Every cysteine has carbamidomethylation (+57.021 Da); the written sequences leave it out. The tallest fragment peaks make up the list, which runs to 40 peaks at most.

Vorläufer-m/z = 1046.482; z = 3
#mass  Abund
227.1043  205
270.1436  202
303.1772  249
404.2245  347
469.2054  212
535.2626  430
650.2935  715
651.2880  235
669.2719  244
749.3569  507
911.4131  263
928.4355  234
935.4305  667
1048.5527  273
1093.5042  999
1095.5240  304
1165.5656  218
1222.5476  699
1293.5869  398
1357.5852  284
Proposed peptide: QSVGNEAEIWLGLNDM[Oxidation]AAEGTWVDMTGAR, 90%
Explained intensity: 74%
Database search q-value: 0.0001
Protein match: Tetranectin (CLEC3B, P05452)
Location: 123-151
Precursor neutral mass: 3136.424 Da
Order not fixed by the main ion series: Q1-I9, W10-A17, G20-T21, G27-R29
Peak labels:
y(3) +GAR 303.1772
y(4) +T 404.2245
y(5) +M 535.2626
y(6) +D 650.2935
y(7) +V 749.3569
y(8) +W 935.4305
y(10) +GT 1093.5042
y(11) +E 1222.5476
y(12) +A 1293.5869
b(9) 928.4355
b(5)-NH3 469.2054
b(9)-NH3 911.4131

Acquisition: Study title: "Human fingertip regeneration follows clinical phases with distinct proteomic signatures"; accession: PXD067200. Sample from Homo sapiens. Recorded for this sample: material: wound fluid; clinical group: fingertip amputation wound; treatment: silicone finger cap. The peptides result from digestion with trypsin. Acquisition was done on Q Exactive HF.